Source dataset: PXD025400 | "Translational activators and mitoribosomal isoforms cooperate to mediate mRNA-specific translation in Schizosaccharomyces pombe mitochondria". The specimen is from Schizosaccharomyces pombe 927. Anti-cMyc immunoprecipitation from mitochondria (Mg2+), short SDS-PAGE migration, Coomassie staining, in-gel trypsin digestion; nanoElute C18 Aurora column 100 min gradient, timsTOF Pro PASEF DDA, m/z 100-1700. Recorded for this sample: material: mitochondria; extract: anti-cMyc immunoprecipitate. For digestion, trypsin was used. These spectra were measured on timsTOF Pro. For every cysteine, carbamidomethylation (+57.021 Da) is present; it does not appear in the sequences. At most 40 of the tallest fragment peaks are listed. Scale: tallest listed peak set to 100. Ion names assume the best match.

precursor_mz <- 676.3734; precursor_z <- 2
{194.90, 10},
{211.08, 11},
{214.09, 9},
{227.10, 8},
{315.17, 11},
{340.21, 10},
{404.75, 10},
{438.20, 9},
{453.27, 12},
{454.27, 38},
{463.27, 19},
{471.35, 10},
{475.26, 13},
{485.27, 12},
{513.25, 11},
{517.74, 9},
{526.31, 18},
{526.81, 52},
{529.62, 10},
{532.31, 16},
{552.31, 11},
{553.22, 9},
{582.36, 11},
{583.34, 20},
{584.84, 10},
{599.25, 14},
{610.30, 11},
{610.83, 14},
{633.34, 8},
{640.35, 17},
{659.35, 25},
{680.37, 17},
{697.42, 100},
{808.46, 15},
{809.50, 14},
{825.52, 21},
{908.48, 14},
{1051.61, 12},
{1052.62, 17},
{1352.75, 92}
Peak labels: 340.21: y6-H2O(2+), 404.75: y7-NH3(2+), 454.27: internal KPEV, 526.31: y9(2+), 582.36: y5-H2O, 697.42: y6, 825.52: y7, 1051.61: y9
Potential peptides:
1. WNPEKPEVKPK (confidence 90%)
Modifications: none; Theoretical neutral mass: 1350.7296 Da; Mass error: +2.0 ppm; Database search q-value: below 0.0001; Organism: Schizosaccharomyces pombe; Observed mass: 1350.732 Da